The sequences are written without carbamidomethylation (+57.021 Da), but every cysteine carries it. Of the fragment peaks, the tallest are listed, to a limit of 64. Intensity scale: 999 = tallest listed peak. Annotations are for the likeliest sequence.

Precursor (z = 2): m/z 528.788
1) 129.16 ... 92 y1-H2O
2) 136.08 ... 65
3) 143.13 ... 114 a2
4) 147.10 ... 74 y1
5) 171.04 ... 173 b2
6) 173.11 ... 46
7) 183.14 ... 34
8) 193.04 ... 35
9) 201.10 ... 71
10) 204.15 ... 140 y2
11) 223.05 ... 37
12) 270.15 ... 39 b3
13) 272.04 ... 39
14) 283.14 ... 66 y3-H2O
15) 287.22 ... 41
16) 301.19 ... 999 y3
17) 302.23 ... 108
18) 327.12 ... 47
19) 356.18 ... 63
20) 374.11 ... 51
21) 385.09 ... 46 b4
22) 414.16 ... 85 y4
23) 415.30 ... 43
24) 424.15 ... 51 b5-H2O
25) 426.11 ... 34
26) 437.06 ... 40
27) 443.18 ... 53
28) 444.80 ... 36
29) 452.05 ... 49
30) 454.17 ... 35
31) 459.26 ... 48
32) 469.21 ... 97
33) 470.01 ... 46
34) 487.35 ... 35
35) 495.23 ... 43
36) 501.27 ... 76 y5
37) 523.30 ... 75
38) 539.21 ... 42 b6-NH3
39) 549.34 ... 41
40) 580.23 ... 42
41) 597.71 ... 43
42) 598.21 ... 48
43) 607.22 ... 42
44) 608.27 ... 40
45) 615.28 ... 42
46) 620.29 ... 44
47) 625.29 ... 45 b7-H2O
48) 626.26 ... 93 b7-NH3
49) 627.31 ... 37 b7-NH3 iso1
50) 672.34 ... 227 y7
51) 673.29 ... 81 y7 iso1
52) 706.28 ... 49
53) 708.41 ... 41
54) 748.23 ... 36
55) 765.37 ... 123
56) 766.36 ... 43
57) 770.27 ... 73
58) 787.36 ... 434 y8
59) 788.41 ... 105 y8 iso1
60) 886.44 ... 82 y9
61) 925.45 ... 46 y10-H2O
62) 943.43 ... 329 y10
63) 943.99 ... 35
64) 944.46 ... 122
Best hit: IGVDGNSLPGK - 99%
Chemical formula: C45H77N13O16
Calculated mass: 1055.5611 Da
Cleavages seen: 9 of 10
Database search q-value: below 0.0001
Protein: Cupin 2, conserved barrel (Tery_2073, Q113L0)
Position in protein: 128-138
Measured neutral mass: 1055.561 Da
Order not fixed by the main ion series: G5-N6

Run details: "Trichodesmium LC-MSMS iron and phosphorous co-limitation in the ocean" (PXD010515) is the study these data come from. The analysed material came from Trichodesmium erythraeum IMS101. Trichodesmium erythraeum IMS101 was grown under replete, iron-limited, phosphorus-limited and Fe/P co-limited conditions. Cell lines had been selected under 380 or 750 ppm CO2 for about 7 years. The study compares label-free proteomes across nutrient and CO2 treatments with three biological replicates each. Proteolytic enzyme: trypsin. MS used: Orbitrap Fusion. Fragment m/z values are accurate only to about 0.5.